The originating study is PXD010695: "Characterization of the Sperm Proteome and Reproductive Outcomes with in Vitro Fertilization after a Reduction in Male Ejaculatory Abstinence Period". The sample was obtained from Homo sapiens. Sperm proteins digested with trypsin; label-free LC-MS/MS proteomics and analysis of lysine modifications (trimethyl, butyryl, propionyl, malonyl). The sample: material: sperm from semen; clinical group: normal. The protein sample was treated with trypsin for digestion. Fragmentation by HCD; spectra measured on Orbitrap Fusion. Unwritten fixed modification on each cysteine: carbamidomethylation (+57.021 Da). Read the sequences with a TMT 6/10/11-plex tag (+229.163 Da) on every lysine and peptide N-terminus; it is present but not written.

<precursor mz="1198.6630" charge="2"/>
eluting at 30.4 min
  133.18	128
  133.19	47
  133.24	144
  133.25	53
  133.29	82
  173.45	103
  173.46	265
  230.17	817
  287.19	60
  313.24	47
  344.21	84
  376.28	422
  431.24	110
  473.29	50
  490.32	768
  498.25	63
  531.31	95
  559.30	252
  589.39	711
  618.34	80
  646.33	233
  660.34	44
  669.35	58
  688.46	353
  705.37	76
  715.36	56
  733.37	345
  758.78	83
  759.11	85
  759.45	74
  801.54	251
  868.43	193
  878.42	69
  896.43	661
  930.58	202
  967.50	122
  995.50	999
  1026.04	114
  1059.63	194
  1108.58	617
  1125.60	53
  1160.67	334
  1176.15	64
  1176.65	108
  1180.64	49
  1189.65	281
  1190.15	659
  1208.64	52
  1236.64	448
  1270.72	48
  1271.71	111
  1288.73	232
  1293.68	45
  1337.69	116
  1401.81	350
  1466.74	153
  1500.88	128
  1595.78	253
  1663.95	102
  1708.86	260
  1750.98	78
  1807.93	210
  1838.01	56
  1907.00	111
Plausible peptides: {"GGSQSSYVLQTEELVVNK": 0.99}
PTMs: only the fixed ones; Formula: C99[13C]8H176N24[15N]2O35; Calculated monoisotopic mass: 2395.3000 Da; Intensity explained: 87%; Bonds covered: 17 of 17; Observed mass: 2395.311 Da; Peptide ends: one end was not made by the enzyme; Order taken from the database: none
Interpreted peaks:
230.17	cleaved tag
287.19	b1
344.21	b2
376.28	y1
431.24	b3
473.29	y2-NH3
490.32	y2
531.31	a4
559.30	b4
589.39	y3
618.34	a5
646.33	b5
688.46	y4
705.37	a6
715.36	b6-H2O
733.37	b6
801.54	y5
868.43	a7
878.42	b7-H2O
896.43	b7
930.58	y6
967.50	a8
995.50	b8
1059.63	y7
1108.58	b9
1160.67	y8
1189.65	prec-H2O²⁺
1190.15	prec-NH3²⁺
1208.64	a10
1236.64	b10
1270.72	y9-H2O
1271.71	y9-NH3
1288.73	y9
1337.69	b11
1401.81	y10
1466.74	b12
1500.88	y11
1595.78	b13
1663.95	y12
1708.86	b14
1750.98	y13
1807.93	b15
1838.01	y14
1907.00	b16